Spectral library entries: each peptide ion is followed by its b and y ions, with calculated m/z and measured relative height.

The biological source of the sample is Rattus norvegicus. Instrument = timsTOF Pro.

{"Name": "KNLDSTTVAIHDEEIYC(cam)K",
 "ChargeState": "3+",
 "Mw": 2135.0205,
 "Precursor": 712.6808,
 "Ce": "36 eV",
 "Mz": [307.143, 356.229, 470.207, 547.235, 583.291, 590.820, 603.777, 639.295, 648.333, 659.336, 712.333, 777.376, 789.877, 833.918, 841.376, 859.452, 890.907, 915.449, 930.489, 947.449, 956.403, 1004.470, 1043.573, 1093.462, 1206.546, 1277.583],
 "I": [60, 35, 61, 50, 17, 95, 74, 100, 46, 41, 45, 72, 53, 51, 43, 35, 55, 74, 41, 37, 41, 63, 45, 38, 37, 20],
 "label": ["y2", "b3", "y3", "y8^2", "y4", "b11^2", "y9^2", "y10^2", "b12^2", "b6", "y5", "b14^2", "y13^2", "b15^2", "y6", "b8", "y15^2", "b16^2", "b9", "y16^2", "y7", "y17^2", "b10", "y8", "y9", "y10"]}

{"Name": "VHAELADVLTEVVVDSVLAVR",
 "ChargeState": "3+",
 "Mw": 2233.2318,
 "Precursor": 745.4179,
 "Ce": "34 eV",
 "Mz": [418.219, 474.761, 589.806, 621.336, 643.869, 700.411, 736.362, 835.431, 948.515, 1049.563, 1056.641, 1178.605],
 "I": [100, 78, 74, 78, 55, 77, 21, 31, 33, 37, 50, 39],
 "label": ["b8^2", "b9^2", "b11^2", "b6", "y12^2", "y13^2", "b7", "b8", "b9", "b10", "y10", "b11"]}

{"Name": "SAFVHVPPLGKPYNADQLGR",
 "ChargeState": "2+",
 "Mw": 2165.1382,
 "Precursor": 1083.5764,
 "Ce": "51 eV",
 "Mz": [405.213, 473.283, 542.272, 641.341, 738.393, 948.530, 1033.506, 1133.647, 1525.812],
 "I": [78, 31, 65, 100, 49, 33, 24, 26, 38],
 "label": ["b4", "y4", "b5", "b6", "b7", "b9", "y9", "b11", "y14"]}

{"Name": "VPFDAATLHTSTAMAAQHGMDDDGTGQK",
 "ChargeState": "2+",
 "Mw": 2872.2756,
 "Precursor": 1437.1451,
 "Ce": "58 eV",
 "Mz": [490.262, 605.289, 720.316, 952.489, 1023.405, 1288.522],
 "I": [63, 100, 41, 57, 76, 63],
 "label": ["y5", "y6", "y7", "b9", "y10", "y12"]}

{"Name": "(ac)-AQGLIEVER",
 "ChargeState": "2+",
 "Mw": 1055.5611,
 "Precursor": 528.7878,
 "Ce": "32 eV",
 "Mz": [242.114, 299.135, 304.162, 403.230, 412.219, 525.303, 532.273, 645.357, 758.441, 815.462, 943.521],
 "I": [76, 37, 53, 29, 50, 35, 29, 100, 17, 54, 35],
 "label": ["b2", "b3", "y2", "y3", "b4", "b5", "y4", "y5", "y6", "y7", "y8"]}

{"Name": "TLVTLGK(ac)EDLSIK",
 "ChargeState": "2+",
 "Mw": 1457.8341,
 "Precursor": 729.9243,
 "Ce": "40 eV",
 "Mz": [215.139, 314.207, 347.229, 415.255, 460.313, 528.339, 575.340, 585.361, 704.383, 755.466, 874.488, 884.509, 931.509, 1044.594, 1112.620, 1145.641, 1244.710],
 "I": [42, 56, 49, 62, 37, 46, 46, 46, 49, 30, 38, 30, 100, 56, 29, 56, 26],
 "label": ["b2", "b3", "y3", "b4", "y4", "b5", "y5", "b6", "y6", "b7", "y7", "b8", "y8", "y9", "b10", "y10", "y11"]}

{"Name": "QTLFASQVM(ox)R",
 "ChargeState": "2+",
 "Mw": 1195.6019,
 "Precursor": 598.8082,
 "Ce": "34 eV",
 "Mz": [230.114, 322.154, 490.266, 549.281, 636.313, 707.350, 854.419, 967.503, 1022.498, 1068.551],
 "I": [72, 65, 61, 65, 79, 100, 60, 8, 19, 23],
 "label": ["b2", "y2", "b4", "y4", "y5", "y6", "y7", "y8", "b9", "y9"]}

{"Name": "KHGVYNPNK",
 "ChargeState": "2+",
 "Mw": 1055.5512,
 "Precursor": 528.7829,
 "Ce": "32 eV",
 "Mz": [261.156, 266.161, 358.208, 422.251, 472.251, 585.314, 635.315, 699.357, 734.383, 791.405, 796.410, 910.453, 928.464],
 "I": [20, 19, 26, 35, 6, 30, 36, 63, 15, 100, 7, 13, 39],
 "label": ["y2", "b2", "y3", "b4", "y4", "b5", "y5", "b6", "y6", "y7", "b7", "b8", "y8"]}

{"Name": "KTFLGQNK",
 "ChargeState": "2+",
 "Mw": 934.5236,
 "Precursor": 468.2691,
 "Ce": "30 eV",
 "Mz": [389.214, 446.236, 490.302, 547.324, 559.320, 675.382, 706.388, 789.425, 807.436],
 "I": [100, 81, 33, 59, 91, 59, 25, 22, 64],
 "label": ["y3", "y4", "b4", "b5", "y5", "b6", "y6", "b7", "y7"]}

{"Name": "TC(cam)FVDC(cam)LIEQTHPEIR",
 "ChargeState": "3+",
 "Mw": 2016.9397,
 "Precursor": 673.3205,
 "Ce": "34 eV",
 "Mz": [262.086, 288.203, 409.154, 508.222, 514.298, 561.799, 618.341, 623.249, 651.357, 698.356, 752.405, 755.870, 783.280, 805.404, 878.938, 880.464, 958.953, 1009.448, 1009.506, 1122.590, 1395.705],
 "I": [94, 43, 34, 46, 51, 44, 90, 50, 96, 54, 29, 58, 35, 100, 75, 44, 35, 23, 31, 25, 40],
 "label": ["b2", "y2", "b3", "b4", "y4", "y9^2", "y10^2", "b5", "y5", "y11^2", "y6", "y12^2", "b6", "y13^2", "y14^2", "y7", "y15^2", "b8", "y8", "y9", "y11"]}